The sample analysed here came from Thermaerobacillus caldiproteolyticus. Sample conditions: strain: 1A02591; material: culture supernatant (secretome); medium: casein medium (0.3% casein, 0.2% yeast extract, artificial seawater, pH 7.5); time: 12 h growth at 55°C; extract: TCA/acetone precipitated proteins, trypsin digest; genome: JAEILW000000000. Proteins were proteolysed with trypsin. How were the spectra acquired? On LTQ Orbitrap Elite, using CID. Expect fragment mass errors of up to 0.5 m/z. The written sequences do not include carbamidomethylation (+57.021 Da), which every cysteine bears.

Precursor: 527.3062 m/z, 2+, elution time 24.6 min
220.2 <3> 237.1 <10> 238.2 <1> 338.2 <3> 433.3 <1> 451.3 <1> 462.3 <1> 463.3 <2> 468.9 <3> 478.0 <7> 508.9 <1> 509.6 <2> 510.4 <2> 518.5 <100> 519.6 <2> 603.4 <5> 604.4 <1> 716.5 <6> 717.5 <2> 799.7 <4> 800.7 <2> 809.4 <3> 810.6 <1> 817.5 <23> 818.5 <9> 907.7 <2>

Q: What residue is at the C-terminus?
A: That is lysine (K).

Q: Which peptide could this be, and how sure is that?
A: VHTLGQTAVK
How sure: 99%

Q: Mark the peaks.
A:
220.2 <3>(b2-NH3) 237.1 <10>(b2) 238.2 <1>(n/a) 338.2 <3>(b3) 433.3 <1>(b4-H2O) 451.3 <1>(b4) 462.3 <1>(n/a) 463.3 <2>(n/a) 468.9 <3>(y9-H2O++) 478.0 <7>(y9++) 508.9 <1>(n/a) 509.6 <2>(n/a) 510.4 <2>(n/a) 518.5 <100>(prec-H2O++) 519.6 <2>(n/a) 603.4 <5>(y6) 604.4 <1>(y6 13C) 716.5 <6>(y7) 717.5 <2>(y7 13C) 799.7 <4>(n/a) 800.7 <2>(n/a) 809.4 <3>(n/a) 810.6 <1>(n/a) 817.5 <23>(y8) 818.5 <9>(y8 13C) 907.7 <2>(n/a)

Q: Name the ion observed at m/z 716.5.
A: The annotation at m/z 716.5 is y7, which stands for the last 7 residues (LGQTAVK), charge 1+.

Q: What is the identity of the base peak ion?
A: Ion: prec-H2O++. m/z: 518.5. Corresponds to the whole peptide after loss of water.

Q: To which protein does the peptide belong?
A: Probable cytosol aminopeptidase (pepA, A0A7V9Z7X7), residues 62 to 71.

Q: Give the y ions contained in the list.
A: y6, y7, y8 and y9.